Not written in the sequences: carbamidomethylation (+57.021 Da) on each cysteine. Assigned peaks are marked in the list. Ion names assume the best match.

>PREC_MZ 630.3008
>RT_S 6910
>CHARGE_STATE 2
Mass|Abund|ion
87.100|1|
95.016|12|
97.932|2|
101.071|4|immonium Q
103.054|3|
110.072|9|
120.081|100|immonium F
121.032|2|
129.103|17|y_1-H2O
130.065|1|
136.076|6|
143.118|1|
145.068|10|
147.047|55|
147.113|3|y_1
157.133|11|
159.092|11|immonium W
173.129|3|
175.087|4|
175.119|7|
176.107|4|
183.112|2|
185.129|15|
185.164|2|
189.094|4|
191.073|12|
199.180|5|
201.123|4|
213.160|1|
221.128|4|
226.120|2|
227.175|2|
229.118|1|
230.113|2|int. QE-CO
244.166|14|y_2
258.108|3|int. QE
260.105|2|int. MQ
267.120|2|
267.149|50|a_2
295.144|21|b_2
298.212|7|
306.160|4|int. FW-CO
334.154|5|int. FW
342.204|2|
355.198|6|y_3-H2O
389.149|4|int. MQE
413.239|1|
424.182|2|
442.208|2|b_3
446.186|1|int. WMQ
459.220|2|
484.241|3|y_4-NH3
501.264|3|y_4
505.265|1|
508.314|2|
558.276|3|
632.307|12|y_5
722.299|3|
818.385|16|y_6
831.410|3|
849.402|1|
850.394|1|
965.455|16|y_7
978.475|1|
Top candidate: FFFWMQEPK (prob. 99%)
PTMs: none
Cleavages seen: 6 of 8
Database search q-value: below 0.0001
From protein: Pru domain-containing protein (NEMVEDRAFT_v1g108425, A7S841)
Precursor neutral mass: 1258.587 Da
Residues whose order the peaks leave open: Q6-E7

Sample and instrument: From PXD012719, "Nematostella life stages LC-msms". The specimen is from Nematostella vectensis. Proteolysis was carried out with trypsin. Acquisition: HCD on Q Exactive.